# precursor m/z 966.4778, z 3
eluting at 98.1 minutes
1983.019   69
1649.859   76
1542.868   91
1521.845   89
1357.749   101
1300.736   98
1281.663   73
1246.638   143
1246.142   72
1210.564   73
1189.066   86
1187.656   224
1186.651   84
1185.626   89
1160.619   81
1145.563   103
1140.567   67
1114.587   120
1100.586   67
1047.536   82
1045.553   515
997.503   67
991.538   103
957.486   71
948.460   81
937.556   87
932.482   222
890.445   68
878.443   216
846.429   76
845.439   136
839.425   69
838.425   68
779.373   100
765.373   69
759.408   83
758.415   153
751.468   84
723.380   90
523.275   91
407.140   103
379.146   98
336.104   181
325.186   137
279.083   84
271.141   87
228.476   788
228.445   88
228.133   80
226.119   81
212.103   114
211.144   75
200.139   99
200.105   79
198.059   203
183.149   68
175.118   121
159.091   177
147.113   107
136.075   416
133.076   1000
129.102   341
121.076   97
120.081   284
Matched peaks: 136.075 immonium Y | 129.102 y1-H2O | 1187.656 y10 | 336.104 b3 | 1246.638 y22²⁺ 13C | 147.113 y1 | 407.140 b4 | 1357.749 y12 | 1300.736 y11 | 379.146 a4 | 937.556 y8 | 279.083 b2 | 751.468 y6 | 1649.859 y14 | 1281.663 y23²⁺ | 1246.142 y22²⁺
Matches:
1. MM(ox)GAPNLIADSMEYGLSYSVISYLKK	0.60
2. M(ox)MGAPNLIADSMEYGLSYSVISYLKK	0.30
From protein: Integrator complex subunit 6 (INTS6, Q9UL03)
Residues: 433-458
Species: Homo sapiens
Neutral mass: 2896.412 Da

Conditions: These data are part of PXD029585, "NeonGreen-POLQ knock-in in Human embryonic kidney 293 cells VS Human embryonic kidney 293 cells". Sample origin: Homo sapiens. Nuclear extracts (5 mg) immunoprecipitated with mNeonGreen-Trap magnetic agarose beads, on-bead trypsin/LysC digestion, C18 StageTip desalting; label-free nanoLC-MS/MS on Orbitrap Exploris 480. Conditions of this sample: strain: HEK-293T; material: nuclear extract; extract: mNeonGreen-Trap immunoprecipitation. Enzymatic digestion was performed using trypsin. Fragmentation: HCD; instrument: Orbitrap Exploris 480.